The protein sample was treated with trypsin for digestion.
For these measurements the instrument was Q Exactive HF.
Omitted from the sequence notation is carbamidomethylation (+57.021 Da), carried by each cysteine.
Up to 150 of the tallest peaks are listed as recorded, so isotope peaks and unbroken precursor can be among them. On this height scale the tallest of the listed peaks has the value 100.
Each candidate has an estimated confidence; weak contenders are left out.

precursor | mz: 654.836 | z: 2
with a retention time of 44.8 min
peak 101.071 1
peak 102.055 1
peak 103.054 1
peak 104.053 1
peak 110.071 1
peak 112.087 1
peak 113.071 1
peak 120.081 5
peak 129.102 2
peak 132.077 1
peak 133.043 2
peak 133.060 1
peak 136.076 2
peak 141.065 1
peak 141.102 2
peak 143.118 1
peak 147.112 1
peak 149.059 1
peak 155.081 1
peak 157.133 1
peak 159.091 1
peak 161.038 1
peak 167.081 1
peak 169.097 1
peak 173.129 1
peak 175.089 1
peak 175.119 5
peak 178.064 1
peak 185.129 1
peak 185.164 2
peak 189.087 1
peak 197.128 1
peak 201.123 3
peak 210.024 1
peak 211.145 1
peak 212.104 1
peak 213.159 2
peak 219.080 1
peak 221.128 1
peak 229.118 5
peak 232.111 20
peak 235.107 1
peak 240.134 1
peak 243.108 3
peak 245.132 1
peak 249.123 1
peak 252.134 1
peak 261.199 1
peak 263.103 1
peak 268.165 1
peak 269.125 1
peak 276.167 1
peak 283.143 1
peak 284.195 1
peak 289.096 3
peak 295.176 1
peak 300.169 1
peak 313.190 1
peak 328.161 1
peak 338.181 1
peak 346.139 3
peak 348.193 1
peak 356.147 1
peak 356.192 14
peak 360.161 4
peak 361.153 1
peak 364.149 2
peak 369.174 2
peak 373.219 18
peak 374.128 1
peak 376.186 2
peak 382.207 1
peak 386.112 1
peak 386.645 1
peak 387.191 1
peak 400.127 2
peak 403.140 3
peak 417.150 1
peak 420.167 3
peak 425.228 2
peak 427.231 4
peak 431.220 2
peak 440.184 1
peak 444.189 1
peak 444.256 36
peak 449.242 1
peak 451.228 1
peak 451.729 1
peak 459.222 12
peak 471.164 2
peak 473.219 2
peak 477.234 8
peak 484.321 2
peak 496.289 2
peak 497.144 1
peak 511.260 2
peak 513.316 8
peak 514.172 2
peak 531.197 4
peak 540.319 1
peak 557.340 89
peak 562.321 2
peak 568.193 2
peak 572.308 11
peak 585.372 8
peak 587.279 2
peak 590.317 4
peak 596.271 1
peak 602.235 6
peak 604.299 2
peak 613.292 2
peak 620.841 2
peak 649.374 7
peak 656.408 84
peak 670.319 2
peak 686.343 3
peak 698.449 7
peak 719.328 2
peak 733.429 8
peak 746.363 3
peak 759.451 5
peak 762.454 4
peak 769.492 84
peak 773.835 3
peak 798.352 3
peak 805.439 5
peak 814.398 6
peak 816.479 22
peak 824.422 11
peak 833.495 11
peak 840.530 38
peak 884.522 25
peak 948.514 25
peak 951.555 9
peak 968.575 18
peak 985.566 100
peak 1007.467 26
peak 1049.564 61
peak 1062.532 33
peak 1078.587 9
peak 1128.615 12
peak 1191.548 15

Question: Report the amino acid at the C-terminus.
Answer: Arginine, R.

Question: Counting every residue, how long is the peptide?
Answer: The peptide has 11 residues.

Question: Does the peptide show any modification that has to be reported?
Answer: Yes, as follows: oxidation on M8.

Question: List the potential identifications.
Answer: CVTDALTM[Oxidation]LIR (almost certain, 99%)

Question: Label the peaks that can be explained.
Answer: 175.119 y1 | 649.374 y5 | 762.454 y6 | 833.495 y7 | 948.514 y8 | 1049.564 y9 | 361.153 b3 | 484.321 y4-CH4SO | 585.372 y5-CH4SO | 373.219 y6-NH3(2+) | 769.492 y7-CH4SO | 884.522 y8-CH4SO | 985.566 y9-CH4SO | 133.043 a1 | 232.111 a2 | 104.053 immonium M | 112.087 immonium R-NH3